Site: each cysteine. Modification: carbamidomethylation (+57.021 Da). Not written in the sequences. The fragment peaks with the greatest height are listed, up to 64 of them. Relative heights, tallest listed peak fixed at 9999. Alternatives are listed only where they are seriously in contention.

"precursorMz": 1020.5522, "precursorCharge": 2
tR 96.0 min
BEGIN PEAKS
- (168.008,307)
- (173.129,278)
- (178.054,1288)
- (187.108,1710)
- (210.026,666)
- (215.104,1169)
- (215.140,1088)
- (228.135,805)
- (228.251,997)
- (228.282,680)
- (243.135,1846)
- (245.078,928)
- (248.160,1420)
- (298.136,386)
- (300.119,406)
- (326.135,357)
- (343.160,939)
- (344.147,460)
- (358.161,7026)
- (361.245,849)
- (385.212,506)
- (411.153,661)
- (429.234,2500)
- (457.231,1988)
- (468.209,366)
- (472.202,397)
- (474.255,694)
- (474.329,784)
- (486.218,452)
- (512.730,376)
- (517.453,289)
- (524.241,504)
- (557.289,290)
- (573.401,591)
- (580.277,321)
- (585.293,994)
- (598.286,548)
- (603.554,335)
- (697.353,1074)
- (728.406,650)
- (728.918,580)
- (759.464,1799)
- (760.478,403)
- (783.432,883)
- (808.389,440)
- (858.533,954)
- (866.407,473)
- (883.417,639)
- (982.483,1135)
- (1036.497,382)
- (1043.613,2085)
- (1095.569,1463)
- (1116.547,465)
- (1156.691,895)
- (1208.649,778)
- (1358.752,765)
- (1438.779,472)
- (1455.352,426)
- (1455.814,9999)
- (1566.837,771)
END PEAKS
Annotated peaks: 248.16: y2, 361.25: y3, 474.33: y4, 573.40: y5, 759.46: y7, 858.53: y8, 1043.61: y10, 1156.69: y11, 1358.75: y13, 1455.81: y14, 728.41: y14 2+, 243.14: b2, 358.16: b3, 457.23: b4, 585.29: b5, 1438.78: y14-NH3, 1566.84: y15-NH3, 783.43: y15-H2O 2+, 1036.50: b10-H2O, 215.14: a2, 429.23: a4, 187.11: int(DV-CO), 215.10: int(DV), 228.14: int(VQ), 245.08: int(ED), 300.12: int(PSD), 326.14: int(EDV-H2O), 343.16: int(DVQ), 344.15: int(EDV), 385.21: int(VGEV), 472.20: int(EDVQ), 598.29: int(PSDLGQ)
Best candidate: LEDVQPSDLGQVGEVIITK
Match confidence: confident
Formula: C89H150N22O32
Calculated mass: 2039.0787 Da
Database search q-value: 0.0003
Precursor neutral mass: 2039.090 Da
Residues whose order the peaks leave open: L1-E2, S7-D8, G10-Q11, G13-E14, T18-K19

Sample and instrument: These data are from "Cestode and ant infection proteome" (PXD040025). The sample derives from Temnothorax nylanderi. The peptides result from digestion with trypsin. Fragment spectra were generated by HCD and measured on Q Exactive HF.